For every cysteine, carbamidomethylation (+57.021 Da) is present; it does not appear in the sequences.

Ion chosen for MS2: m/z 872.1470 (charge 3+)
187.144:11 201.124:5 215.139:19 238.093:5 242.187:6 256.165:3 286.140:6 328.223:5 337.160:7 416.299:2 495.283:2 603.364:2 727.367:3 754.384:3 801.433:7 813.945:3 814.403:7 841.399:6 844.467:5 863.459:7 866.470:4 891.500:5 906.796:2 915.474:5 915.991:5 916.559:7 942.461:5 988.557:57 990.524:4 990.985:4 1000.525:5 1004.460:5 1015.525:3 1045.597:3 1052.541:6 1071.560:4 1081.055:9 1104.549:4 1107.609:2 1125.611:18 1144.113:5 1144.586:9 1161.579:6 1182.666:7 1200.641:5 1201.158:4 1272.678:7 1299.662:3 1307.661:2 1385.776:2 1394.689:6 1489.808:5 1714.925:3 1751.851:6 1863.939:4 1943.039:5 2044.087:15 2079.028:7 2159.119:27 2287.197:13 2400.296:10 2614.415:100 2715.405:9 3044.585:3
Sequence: TLLKDTLDLSELFHPGTFLNALR, 99%
Monoisotopic mass: 2613.4166 Da | Precursor error: +1.0 ppm | Matched intensity: 65% | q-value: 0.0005 | Source protein: Uncharacterized protein (NEMVEDRAFT_v1g504, A7T6Q5) | Neutral mass: 2613.419 Da
Fragment assignments: {"2614.415": "prec", "988.557": "y(9)", "2159.119": "y(19)", "215.139": "b(2)", "1125.611": "y(10)", "2044.087": "y(18)", "2287.197": "y(20)", "187.144": "a(2)", "2400.296": "y(21)", "801.433": "y(14)++", "1272.678": "y(11)", "242.187": "internal LK", "1943.039": "y(17)", "1489.808": "b(13)", "1200.641": "y(21)++", "891.500": "y(8)", "1144.113": "y(20)++", "915.474": "y(16)++", "328.223": "b(3)", "201.124": "internal LS", "1071.560": "b(19)++", "866.470": "prec-NH3+++", "813.945": "b(14)++", "1714.925": "y(15)", "1107.609": "y(10)-H2O", "1385.776": "y(12)"}

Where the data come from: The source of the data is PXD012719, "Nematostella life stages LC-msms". This one is from Nematostella vectensis. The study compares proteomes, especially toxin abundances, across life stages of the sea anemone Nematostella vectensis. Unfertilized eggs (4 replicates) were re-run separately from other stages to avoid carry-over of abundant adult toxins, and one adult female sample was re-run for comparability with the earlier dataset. Proteolytic enzyme: trypsin. MS/MS acquired on Q Exactive. These are deconvoluted peaks, so an ion of higher charge, the precursor included, can appear at its 1+ m/z.